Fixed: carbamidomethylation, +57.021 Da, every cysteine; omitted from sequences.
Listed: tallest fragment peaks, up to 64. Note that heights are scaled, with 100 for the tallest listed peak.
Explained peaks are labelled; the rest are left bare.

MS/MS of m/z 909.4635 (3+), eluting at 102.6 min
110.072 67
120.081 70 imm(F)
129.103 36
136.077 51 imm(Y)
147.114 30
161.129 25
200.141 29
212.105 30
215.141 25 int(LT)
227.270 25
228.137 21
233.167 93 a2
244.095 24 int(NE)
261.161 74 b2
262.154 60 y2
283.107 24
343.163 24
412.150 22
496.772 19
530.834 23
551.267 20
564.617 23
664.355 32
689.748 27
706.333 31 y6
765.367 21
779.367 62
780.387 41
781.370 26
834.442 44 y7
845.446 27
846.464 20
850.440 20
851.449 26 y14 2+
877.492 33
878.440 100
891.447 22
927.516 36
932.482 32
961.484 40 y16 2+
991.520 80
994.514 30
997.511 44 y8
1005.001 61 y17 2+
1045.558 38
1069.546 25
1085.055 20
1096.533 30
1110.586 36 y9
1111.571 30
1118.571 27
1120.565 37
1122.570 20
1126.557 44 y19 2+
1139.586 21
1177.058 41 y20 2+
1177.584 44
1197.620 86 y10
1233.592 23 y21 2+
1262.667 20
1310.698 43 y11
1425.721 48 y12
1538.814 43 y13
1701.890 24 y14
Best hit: LFLTNESGYYLDISLYKEVTDSR
Assignment confidence: possible, 50%
Other possibilities: LFITNESGYYLDISLYKEVTDSR - possible, 50%
Mass alone cannot separate the I and L versions.
Measured neutral mass: 2725.369 Da

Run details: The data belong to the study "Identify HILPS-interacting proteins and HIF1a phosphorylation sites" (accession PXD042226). Species of origin: Homo sapiens. The sample: material: RNA pull-down eluate; treatment: bait: biotinylated antisense HILPS RNA (control). The protease here was trypsin. Instrument and fragmentation method: Q Exactive, HCD.